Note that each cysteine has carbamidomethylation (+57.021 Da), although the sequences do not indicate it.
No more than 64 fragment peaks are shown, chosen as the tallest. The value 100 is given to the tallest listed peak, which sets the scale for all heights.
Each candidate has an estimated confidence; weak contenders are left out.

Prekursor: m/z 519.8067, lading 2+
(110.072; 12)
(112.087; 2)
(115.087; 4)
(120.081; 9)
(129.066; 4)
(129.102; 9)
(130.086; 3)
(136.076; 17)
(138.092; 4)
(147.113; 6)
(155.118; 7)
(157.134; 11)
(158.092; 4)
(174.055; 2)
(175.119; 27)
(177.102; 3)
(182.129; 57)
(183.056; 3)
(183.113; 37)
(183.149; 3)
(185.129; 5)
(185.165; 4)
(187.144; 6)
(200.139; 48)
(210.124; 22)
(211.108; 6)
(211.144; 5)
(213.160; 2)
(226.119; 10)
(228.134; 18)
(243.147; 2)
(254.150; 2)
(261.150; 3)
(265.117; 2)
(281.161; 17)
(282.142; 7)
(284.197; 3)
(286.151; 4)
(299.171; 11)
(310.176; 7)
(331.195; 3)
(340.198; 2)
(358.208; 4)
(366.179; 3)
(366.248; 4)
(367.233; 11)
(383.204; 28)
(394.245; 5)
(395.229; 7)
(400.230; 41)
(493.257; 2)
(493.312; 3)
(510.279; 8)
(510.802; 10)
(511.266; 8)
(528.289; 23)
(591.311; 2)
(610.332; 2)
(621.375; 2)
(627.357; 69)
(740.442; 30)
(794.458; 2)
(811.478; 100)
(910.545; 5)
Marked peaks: y1 at 175.119 | y3 at 400.230 | y4 at 528.289 | y5 at 627.357 | y6 at 740.442 | y7 at 811.478 | y8 at 910.545 | b2 at 228.134 | b3 at 299.171 | y1-17 at 158.092 | y2-17 at 286.151 | y3-17 at 383.204 | y4-18 at 510.279 | y4-17 at 511.266 | y5-17 at 610.332 | y7-17 at 794.458 | b2-18 at 210.124 | b2-17 at 211.108 | b3-18 at 281.161 | b3-17 at 282.142 | b4-18 at 394.245 | b4-17 at 395.229 | b5-18 at 493.312 | b6-18 at 621.375 | a2 at 200.139 | prec-18^2 at 510.802 | internal AI-28 at 157.134 | internal AI at 185.129 | internal IV-28 at 185.165 | internal IV at 213.160 | internal QP at 226.119 | internal VAI at 284.197 | imm. R-17 at 112.087
First choice: QVAIVQPQR
Reliability: very high, 99%
Other possibilities: none close
Modifications: none; Monoisotopic mass: 1037.5982 Da; Error: +0.6 ppm; Bonds covered: 7 of 8; Residues whose order the peaks leave open: P7-Q8

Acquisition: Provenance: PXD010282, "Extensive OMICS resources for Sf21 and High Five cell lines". Species in the dataset: Spodoptera frugiperda and Trichoplusia ni. Sample conditions: strain: Sf21; material: cells; extract: tryptic peptides, high pH reversed-phase prefractionated; method: MaxQuant Andromeda peak list, HCD FTMS. Digest: trypsin. Fragment peaks have been charge-reduced to 1+ wherever their charge could be determined.